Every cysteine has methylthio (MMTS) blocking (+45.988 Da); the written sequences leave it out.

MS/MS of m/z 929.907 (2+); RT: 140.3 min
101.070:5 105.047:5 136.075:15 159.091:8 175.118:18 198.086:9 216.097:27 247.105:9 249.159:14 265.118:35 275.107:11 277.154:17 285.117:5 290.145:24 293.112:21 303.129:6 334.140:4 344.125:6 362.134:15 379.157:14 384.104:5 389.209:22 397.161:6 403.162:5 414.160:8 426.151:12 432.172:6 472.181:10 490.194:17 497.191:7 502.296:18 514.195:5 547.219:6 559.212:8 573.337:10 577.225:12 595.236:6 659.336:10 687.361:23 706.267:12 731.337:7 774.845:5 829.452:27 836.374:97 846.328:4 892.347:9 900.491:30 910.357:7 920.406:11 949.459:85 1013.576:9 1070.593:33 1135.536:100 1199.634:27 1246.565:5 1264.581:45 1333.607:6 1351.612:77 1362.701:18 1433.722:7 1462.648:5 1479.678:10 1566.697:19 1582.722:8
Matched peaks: 175.118 y1+ +R | 290.145 y2+ +D | 502.296 y4+ +LV | 573.337 y5+ +A | 836.374 y7+ +CN | 949.459 y8+ +I | 1135.536 y9+ +W | 1264.581 y10+ +E | 1351.612 y11+ +S | 1479.678 y12+ +Q | 1566.697 y13+ +S | 293.112 b2+ +Q(deam)Y | 595.236 b5+ +SQS | 910.357 b7+ +EW | 1246.565 y10-H2O+ | 1333.607 y11-H2O+ | 1462.648 y12-NH3+ | 731.337 y12-H2O++ | 774.845 y13-H2O++ | 362.134 b3-H2O+ | 490.194 b4-H2O+ | 577.225 b5-H2O+ | 706.267 b6-H2O+ | 892.347 b7-H2O+ | 265.118 a2+ | 198.086 SQ-H2O internal | 216.097 SQ internal | 285.117 SQS-H2O internal | 303.129 SQS internal | 403.162 SEW internal | 432.172 SQSE internal | 101.070 immonium Q | 136.075 immonium Y | 159.091 immonium W
Peptide matches: {"Q(deam)YSQSEWICNALVDR": "99%"}
Modifications: deamidation on Q1; Intensity explained: 67%; Bond coverage: 11 of 14; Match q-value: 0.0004; Species: Heligmosomoides polygyrus; Order taken from the database: Q1-Y2, C9-N10, L12-V13

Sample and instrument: The sample analysed here came from Heligmosomoides polygyrus bakeri. Recorded for this sample: material: excretory-secretory products; time: L4 stage (6 days post infection). The digest was prepared with trypsin. What were the spectra measured on? LTQ Orbitrap Elite.